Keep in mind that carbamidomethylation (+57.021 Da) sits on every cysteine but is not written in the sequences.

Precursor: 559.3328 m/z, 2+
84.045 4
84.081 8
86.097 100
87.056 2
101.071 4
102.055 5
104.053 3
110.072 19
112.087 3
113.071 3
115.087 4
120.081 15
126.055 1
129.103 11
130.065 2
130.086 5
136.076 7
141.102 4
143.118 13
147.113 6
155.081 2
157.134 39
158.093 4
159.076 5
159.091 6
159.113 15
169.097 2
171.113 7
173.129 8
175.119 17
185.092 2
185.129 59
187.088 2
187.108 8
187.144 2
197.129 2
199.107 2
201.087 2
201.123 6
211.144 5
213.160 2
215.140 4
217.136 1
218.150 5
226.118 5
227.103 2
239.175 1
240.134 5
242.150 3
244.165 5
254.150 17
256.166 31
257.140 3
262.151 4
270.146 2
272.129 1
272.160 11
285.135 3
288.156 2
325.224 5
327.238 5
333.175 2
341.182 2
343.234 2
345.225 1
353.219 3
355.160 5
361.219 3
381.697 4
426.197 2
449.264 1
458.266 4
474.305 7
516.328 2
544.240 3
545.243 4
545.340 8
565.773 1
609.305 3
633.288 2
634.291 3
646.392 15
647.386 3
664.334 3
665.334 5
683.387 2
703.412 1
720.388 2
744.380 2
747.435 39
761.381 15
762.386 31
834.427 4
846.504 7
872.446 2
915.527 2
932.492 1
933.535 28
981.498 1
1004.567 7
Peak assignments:
86.10 Imm-L/I
112.09 Imm-R-NH3
157.13 a2
158.09 y1-NH3
159.08 internal AS
159.11 internal SV-CO
169.10 internal SV-H2O
173.13 internal VT-CO
175.12 y1
185.13 b2
187.11 internal SV
201.12 internal VT
213.16 internal LV
244.17 a3
254.15 b3-H2O
262.15 y2
270.15 internal SVT-H2O
272.16 b3
288.16 internal SVT
353.22 b4-H2O
361.22 y3
458.27 y9-H2O(2+)
474.31 y4
545.34 y5
646.39 y6
747.44 y7
846.50 y8
915.53 y9-H2O
933.54 y9
1004.57 y10
Sequence: LASVTTALVSR
P(correct): 99%
PTMs: none | Molecular formula: C48H88N14O16 | Precursor mass error: +0.7 ppm | Backbone bonds with an ion: 10 of 10 | Species: Myxococcus xanthus | Observed mass: 1116.651 Da

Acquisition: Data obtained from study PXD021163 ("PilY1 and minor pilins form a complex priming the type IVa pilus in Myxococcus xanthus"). The sample was sourced from Myxococcus xanthus DK 1622. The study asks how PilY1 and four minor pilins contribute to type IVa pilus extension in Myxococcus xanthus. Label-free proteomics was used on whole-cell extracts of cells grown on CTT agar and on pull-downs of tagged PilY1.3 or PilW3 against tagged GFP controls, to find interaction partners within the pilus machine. Experimental condition: strain: DK1622 derivative. Digestion: trypsin. Instrument: Q Exactive.